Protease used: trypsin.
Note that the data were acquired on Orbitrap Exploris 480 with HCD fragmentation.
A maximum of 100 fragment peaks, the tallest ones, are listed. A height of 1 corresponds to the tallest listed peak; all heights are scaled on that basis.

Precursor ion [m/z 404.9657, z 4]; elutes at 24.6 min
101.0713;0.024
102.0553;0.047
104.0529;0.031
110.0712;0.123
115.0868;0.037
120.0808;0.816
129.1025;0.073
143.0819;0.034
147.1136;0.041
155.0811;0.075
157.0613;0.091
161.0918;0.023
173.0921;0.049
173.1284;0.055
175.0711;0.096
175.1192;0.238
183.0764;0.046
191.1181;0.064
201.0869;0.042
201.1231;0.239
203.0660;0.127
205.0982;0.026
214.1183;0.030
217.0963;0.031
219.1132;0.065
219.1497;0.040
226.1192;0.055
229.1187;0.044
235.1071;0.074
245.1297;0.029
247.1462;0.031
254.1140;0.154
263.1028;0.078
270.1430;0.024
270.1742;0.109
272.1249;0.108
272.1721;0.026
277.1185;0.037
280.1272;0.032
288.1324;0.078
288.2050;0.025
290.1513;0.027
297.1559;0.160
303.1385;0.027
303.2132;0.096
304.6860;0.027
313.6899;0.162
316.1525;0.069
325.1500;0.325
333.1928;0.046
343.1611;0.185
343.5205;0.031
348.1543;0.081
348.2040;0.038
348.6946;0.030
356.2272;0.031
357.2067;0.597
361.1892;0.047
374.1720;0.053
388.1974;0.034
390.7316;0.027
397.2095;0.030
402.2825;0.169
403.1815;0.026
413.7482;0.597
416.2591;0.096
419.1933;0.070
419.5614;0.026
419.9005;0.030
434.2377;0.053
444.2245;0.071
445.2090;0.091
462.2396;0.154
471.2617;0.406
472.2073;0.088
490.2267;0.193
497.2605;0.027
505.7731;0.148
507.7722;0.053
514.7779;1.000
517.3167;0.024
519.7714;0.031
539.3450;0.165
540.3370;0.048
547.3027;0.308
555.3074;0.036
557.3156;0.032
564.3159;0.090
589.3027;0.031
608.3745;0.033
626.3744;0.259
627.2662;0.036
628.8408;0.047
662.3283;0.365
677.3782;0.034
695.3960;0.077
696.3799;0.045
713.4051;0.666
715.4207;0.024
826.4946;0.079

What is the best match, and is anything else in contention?
EAAAFVSDISSHVKR
Posterior probability: 0.99

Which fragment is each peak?
175.1192 y1; 303.2132 y2; 402.2825 y3; 539.3450 y4; 270.1742 y4^2+; 626.3744 y5; 313.6899 y5^2+; 713.4051 y6; 357.2067 y6^2+; 826.4946 y7; 413.7482 y7^2+; 471.2617 y8^2+; 514.7779 y9^2+; 343.5205 y9^3+; 564.3159 y10^2+; 201.0869 b2; 272.1249 b3; 343.1611 b4; 490.2267 b5; 589.3027 b6; 304.6860 y5-H2O^2+; 695.3960 y6-H2O; 696.3799 y6-NH3; 348.2040 y6-H2O^2+; 348.6946 y6-NH3^2+; 505.7731 y9-H2O^2+; 555.3074 y10-H2O^2+; 628.8408 y11-H2O^2+; 183.0764 b2-H2O; 254.1140 b3-H2O; 325.1500 b4-H2O; 102.0553 a1; 173.0921 a2; 115.0868 int. AA-CO; 143.0819 int. AA; 157.0613 int. SS-H2O; 173.1284 int. IS-CO; 175.0711 int. SS; 191.1181 int. AF-CO; 201.1231 int. IS; 203.0660 int. SD; 214.1183 int. AAA; 219.1132 int. AF; 219.1497 int. FV-CO; 229.1187 int. DI; 247.1462 int. FV; 290.1513 int. AAF; 316.1525 int. SDI; 361.1892 int. AAAF; 403.1815 int. SDIS; 110.0712 H immonium; 120.0808 F immonium

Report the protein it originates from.
Phosphoribosylformylglycinamidine cyclo-ligase (Amuc_0457, B2UNI3), residues 16 to 30.

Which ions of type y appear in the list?
y1, y2, y3, y4, y5, y6, y7, y8, y9 and y10.

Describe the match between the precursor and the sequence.
The calculated value is m/z 404.9652, and the resulting error is +1.2 ppm.

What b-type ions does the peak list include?
b2, b3, b4, b5 and b6.